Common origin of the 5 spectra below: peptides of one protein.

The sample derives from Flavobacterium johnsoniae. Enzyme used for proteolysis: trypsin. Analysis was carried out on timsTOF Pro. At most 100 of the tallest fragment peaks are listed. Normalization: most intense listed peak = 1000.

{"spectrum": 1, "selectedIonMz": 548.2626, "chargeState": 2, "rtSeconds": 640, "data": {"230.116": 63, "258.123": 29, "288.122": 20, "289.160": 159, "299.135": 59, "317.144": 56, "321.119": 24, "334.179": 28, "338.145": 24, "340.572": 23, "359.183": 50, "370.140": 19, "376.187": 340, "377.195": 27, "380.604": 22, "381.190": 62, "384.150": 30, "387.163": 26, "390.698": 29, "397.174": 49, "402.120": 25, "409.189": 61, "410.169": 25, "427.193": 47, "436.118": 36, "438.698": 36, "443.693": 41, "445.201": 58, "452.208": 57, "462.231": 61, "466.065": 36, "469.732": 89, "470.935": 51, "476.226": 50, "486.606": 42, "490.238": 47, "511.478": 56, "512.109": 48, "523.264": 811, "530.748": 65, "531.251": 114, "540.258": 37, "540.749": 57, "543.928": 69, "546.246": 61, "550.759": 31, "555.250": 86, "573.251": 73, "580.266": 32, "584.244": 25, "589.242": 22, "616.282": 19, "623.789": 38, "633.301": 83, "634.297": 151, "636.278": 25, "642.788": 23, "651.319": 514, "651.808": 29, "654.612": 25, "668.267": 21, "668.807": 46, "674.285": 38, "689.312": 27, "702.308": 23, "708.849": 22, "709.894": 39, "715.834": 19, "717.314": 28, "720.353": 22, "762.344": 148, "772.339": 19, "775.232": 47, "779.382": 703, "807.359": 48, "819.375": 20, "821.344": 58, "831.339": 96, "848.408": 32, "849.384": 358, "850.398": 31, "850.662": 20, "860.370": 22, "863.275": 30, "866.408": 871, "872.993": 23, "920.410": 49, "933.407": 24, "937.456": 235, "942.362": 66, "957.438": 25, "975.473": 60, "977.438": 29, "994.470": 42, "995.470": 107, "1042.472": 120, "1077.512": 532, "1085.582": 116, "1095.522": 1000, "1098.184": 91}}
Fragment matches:
289.160 → y2
376.187 → y3
523.264 → y4
651.319 → y5
779.382 → y6
866.408 → y7
937.456 → y8
994.470 → y9
230.116 → b3
317.144 → b4
445.201 → b5
807.359 → b8
633.301 → y5-H2O
634.297 → y5-NH3
762.344 → y6-NH3
381.190 → y6-H2O^2
848.408 → y7-H2O
849.384 → y7-NH3
920.410 → y8-NH3
977.438 → y9-NH3
299.135 → b4-H2O
427.193 → b5-H2O
555.250 → b6-H2O
702.308 → b7-H2O
Top hit: TGASQQFSNR, very strong, 99%

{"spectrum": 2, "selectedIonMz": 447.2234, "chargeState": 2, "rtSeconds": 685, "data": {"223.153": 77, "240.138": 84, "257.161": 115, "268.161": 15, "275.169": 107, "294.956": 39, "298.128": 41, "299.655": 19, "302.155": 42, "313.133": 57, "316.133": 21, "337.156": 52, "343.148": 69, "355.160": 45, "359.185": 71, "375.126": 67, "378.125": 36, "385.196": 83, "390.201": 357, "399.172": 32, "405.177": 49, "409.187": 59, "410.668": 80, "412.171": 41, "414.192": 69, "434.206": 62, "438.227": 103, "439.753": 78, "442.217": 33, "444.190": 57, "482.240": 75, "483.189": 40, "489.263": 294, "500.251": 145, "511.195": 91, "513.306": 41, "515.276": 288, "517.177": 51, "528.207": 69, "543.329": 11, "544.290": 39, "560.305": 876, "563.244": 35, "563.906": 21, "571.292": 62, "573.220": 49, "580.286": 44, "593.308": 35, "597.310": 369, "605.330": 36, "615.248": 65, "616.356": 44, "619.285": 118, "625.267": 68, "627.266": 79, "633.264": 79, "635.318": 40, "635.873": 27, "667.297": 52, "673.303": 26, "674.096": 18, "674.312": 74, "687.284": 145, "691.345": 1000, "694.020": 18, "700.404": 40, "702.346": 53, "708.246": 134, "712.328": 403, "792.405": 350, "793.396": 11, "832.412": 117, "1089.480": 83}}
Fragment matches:
275.169 → y2
390.201 → y3
489.263 → y4
560.305 → y5
691.345 → y6
792.405 → y7
405.177 → b4
619.285 → b6
257.161 → y2-H2O
674.312 → y6-NH3
316.133 → b3-H2O
302.155 → internal MAV
Top hit: TTMAVDQK, very strong, 99%

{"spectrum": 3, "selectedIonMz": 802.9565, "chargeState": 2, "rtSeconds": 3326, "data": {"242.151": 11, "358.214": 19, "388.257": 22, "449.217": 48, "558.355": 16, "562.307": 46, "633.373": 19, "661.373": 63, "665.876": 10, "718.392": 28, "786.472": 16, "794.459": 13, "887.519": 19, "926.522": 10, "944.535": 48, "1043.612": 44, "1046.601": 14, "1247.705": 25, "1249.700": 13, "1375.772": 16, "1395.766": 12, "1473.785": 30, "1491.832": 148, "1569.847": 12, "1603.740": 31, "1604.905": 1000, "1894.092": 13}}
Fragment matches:
388.257 → y3
558.355 → y5
786.472 → y7
887.519 → y8
944.535 → y9
1043.612 → y10
1247.705 → y12
1491.832 → y14
358.214 → b3
562.307 → b5
661.373 → b6
718.392 → b7
926.522 → y9-H2O
633.373 → a6
1604.905 → parent
449.217 → internal PFGF
Top hit: LPFGFVGTVEGIIQK, very strong, 99%

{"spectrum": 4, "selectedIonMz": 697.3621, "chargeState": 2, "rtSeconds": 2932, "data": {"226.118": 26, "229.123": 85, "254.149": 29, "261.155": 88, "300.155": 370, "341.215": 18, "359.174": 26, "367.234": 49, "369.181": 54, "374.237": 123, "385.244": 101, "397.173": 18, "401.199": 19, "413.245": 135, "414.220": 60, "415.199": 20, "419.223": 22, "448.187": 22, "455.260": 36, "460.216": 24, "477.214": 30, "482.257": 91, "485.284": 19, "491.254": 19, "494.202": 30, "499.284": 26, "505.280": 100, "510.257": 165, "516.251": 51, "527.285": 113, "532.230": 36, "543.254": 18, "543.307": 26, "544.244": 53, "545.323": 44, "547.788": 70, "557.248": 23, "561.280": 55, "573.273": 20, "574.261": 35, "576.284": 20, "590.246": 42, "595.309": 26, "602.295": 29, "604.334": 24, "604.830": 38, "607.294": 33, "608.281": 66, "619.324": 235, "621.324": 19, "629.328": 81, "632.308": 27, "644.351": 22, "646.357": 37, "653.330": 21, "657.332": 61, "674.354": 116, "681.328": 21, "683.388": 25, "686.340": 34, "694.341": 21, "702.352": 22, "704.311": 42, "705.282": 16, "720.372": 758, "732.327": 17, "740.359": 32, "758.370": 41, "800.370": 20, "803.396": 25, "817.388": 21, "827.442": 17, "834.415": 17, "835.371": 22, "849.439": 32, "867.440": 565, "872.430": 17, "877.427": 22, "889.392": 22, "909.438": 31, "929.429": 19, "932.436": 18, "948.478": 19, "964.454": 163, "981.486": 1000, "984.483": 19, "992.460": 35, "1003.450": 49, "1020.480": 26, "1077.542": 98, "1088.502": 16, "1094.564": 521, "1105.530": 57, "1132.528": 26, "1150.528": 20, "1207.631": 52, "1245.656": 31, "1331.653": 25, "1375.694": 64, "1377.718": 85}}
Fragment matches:
261.155 → y2
374.237 → y3
505.280 → y4
619.324 → y5
720.372 → y6
867.440 → y7
981.486 → y8
491.254 → y8^2
1094.564 → y9
547.788 → y9^2
1207.631 → y10
604.334 → y10^2
300.155 → b3
413.245 → b4
527.285 → b5
674.354 → b6
1020.480 → b9
602.295 → y5-NH3
702.352 → y6-H2O
849.439 → y7-H2O
964.454 → y8-NH3
1077.542 → y9-NH3
653.330 → y11-NH3^2
510.257 → b5-NH3
657.332 → b6-NH3
758.370 → b7-NH3
872.430 → b8-NH3
1003.450 → b9-NH3
385.244 → a4
646.357 → a6
359.174 → internal NML
Top hit: ADILNFTNMLNK, very strong, 99%

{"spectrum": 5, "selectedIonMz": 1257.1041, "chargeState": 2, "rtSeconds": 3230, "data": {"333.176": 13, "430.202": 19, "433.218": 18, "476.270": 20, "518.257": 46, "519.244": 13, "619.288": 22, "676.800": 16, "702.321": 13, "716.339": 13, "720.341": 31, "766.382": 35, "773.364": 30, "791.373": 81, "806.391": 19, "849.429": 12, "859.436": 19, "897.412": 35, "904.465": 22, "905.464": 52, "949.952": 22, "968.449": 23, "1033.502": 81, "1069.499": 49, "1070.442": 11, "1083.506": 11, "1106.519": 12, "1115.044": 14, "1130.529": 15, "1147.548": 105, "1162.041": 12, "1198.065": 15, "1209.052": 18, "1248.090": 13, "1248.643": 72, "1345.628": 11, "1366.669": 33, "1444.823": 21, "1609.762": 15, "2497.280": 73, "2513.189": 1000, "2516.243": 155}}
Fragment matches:
333.176 → y3
518.257 → y5
766.382 → y7
897.412 → y8
968.449 → y9
1069.499 → y10
1366.669 → y13
1609.762 → y15
433.218 → b3
619.288 → b5
720.341 → b6
791.373 → b7
904.465 → b8
1033.502 → b9
1147.548 → b10
1345.628 → b12
702.321 → b6-H2O
773.364 → b7-H2O
1130.529 → b10-NH3
1248.090 → parent-H2O^2
2513.189 → parent
Top hit: VWFADTALENPTVTAMTFANGEK, very strong, 99%

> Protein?
TonB-dependent transporter Oar-like beta-barrel domain-containing protein (Fjoh_3841, A5FD66).

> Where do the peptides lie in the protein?
TGASQQFSNR (130-139), VWFADTALENPTVTAMTFANGEK (608-630), TTMAVDQK (741-748), LPFGFVGTVEGIIQK (749-763), ADILNFTNMLNK (1026-1037).

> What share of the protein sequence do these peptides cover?
Coverage: 68 of 1105 residues, 6%.